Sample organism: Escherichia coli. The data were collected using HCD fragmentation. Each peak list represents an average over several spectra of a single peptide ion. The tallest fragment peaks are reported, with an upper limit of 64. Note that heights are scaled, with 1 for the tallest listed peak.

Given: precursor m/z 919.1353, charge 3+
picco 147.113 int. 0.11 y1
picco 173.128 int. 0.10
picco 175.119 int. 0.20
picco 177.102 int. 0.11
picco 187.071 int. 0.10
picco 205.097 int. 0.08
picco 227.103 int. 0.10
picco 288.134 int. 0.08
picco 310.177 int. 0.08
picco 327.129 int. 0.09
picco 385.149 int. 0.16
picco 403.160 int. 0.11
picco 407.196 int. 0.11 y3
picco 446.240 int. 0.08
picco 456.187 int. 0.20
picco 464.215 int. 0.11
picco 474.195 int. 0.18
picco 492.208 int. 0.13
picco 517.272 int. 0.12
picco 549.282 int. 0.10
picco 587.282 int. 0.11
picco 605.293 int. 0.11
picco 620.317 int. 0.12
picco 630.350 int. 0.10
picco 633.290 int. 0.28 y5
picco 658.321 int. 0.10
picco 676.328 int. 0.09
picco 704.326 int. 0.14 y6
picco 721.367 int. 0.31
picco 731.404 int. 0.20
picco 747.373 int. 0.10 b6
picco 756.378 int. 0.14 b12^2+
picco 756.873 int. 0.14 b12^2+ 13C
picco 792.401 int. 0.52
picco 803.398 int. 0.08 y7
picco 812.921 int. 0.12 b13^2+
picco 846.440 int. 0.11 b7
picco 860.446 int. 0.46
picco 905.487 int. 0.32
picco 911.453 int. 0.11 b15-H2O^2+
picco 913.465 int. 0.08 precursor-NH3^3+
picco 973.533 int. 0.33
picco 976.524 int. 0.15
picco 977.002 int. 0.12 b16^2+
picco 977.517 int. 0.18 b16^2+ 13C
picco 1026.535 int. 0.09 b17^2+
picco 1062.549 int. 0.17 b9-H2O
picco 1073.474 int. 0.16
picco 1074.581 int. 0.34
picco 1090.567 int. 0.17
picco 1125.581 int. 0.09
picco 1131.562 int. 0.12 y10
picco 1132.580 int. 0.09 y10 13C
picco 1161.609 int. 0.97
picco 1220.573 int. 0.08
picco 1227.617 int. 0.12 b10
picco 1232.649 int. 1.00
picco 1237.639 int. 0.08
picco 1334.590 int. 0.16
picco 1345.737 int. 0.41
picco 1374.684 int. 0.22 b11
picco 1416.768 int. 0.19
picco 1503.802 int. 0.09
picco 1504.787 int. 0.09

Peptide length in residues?
The peptide is 23 residues long.

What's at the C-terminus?
Lysine, symbol K.

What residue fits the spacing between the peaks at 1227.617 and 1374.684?
The two peaks differ by 147.067; this matches phenylalanine (F), residue mass 147.068.

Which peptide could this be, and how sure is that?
{"RAYELNVFSFFHLSQLVAPEMEK": "99%"}